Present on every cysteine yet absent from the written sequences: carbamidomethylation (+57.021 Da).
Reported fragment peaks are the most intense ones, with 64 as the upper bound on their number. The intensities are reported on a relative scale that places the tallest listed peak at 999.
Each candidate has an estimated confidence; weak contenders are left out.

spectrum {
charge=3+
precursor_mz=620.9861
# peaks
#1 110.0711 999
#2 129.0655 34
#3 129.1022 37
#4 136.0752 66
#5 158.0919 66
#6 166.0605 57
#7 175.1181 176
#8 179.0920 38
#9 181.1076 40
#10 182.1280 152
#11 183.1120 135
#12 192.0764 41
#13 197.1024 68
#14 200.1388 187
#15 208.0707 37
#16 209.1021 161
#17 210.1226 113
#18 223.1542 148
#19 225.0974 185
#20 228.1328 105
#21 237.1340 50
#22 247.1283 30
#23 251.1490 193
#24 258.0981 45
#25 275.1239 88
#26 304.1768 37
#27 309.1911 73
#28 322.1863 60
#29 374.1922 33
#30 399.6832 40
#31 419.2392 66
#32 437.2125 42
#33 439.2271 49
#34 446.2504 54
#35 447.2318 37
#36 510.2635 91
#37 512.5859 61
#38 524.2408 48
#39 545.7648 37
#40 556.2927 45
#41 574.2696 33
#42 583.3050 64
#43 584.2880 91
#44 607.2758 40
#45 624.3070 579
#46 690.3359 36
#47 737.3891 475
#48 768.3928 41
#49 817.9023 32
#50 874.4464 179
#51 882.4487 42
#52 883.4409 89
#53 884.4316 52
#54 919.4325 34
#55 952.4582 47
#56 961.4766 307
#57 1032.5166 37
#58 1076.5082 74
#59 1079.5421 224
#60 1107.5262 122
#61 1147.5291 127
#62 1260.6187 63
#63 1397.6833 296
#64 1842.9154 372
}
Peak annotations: nothing assigned
Call: unidentified
Precursor neutral mass: 1859.936 Da

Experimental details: The protease used was trypsin. MS used: Q Exactive. These are deconvoluted peaks, so an ion of higher charge, the precursor included, can appear at its 1+ m/z.